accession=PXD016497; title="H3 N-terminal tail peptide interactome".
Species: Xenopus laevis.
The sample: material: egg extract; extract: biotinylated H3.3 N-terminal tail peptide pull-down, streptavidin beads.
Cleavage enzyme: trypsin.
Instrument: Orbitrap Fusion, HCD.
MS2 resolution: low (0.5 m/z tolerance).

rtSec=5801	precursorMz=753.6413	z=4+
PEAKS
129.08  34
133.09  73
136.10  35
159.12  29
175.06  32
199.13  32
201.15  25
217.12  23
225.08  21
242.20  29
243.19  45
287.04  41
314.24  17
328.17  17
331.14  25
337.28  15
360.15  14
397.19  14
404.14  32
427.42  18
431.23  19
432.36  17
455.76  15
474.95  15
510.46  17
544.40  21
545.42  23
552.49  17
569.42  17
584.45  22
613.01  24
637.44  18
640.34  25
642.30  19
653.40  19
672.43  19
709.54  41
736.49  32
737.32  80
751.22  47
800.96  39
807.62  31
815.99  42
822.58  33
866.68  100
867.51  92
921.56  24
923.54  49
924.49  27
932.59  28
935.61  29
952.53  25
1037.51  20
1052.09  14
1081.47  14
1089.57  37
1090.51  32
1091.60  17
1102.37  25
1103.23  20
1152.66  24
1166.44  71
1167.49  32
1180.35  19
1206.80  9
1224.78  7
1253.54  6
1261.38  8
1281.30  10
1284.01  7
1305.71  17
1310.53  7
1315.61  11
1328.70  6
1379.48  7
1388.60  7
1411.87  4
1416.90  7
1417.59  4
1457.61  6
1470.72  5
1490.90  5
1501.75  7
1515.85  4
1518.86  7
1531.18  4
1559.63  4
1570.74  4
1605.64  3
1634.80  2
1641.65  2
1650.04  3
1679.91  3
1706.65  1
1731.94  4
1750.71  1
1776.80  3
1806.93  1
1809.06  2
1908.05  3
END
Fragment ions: [(866.68, "y16^2+"), (1166.44, "b10"), (815.99, "y15^2+"), (1089.57, "y10"), (129.08, "y1-18"), (404.14, "y4"), (1167.49, "b10 isotope"), (807.62, "b7 or y15-17^2+"), (935.61, "y9-17"), (242.20, "b2"), (640.34, "y6"), (1102.37, "y20^2+"), (952.53, "y9"), (545.42, "y10^2+"), (544.40, "y15^3+"), (225.08, "b2-17"), (1037.51, "b9"), (1052.09, "y19^2+"), (1416.90, "y13"), (1731.94, "y16"), (1515.85, "y14")]
Candidates, best first: {"LQVEHTVTEEITDVDLVHAQIHVAEGK picked at isotope +1": "fairly confident"}
Mods: none
Bonds covered: 13 of 26
Precursor neutral mass: 3010.536 Da (M+1 peak)
Residues the ladder does not order: L1-Q2, V3-V7, D15-V17, A19-I21, H22-V23, A24-K27